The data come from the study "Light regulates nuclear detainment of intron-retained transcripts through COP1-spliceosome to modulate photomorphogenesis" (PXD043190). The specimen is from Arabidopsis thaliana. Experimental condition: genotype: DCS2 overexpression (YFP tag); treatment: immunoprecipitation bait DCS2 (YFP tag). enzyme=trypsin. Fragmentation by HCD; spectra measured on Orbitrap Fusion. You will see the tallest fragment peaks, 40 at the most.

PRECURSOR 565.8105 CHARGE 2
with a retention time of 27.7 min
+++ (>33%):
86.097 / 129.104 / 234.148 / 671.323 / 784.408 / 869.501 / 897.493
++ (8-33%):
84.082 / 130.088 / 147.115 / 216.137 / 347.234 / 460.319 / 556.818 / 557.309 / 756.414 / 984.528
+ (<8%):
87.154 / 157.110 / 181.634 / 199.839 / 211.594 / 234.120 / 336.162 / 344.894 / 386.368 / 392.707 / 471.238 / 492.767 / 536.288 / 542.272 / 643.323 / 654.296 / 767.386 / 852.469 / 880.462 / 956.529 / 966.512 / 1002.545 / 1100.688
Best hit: RNAEAELLSK (0.99)
Elemental formula: C47H83N15O17; Mass error: -2.4 ppm; Explained intensity: 93%; Stretches of unproven order: R1-E4
Ions assigned:
y1: 147.115
y2: 234.148
y3: 347.234
y4: 460.319
b4: 471.238
b5: 542.272
b6: 671.323
b6 2+: 336.162
b7: 784.408
b7 2+: 392.707
b8: 897.493
b9: 984.528
b9 2+: 492.767
y1-H2O: 129.104
y1-NH3: 130.088
y2-H2O: 216.137
y9-H2O: 956.529
b6-NH3: 654.296
b7-NH3: 767.386
b8-NH3: 880.462
b9-H2O: 966.512
a6: 643.323
a7: 756.414
a8: 869.501
p-H2O 2+: 556.818
p-NH3 2+: 557.309
K-NH3 immonium: 84.082
L/I immonium: 86.097